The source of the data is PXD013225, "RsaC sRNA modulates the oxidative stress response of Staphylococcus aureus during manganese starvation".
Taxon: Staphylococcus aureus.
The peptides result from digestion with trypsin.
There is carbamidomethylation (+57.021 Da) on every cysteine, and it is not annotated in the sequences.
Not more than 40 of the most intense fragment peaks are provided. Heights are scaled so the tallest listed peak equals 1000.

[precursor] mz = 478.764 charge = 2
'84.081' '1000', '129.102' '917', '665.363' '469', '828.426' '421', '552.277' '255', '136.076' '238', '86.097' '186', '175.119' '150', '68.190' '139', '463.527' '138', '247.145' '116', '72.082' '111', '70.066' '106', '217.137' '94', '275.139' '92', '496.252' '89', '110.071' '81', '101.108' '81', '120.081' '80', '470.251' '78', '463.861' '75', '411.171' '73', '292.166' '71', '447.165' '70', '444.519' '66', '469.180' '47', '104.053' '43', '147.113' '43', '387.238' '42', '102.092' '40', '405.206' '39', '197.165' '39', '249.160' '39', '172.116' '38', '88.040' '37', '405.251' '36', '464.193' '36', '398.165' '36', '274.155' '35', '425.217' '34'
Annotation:
84.081	imm K-NH3
665.363	y5
828.426	y6
552.277	y4
136.076	imm Y
86.097	imm L/I
175.119	y1
275.139	b2-NH3
101.108	a1
120.081	imm F
470.251	precursor-NH3^2+
292.166	b2
387.238	b3-H2O
405.206	y3
405.251	b3
274.155	b2-H2O
Best candidate: KYIFTER
How sure: 0.99
Cleavages seen: 5 of 6; From protein: Small ribosomal subunit protein uS2 (rpsB, P66543); Residues: 29-35; Order taken from the database: T5-E6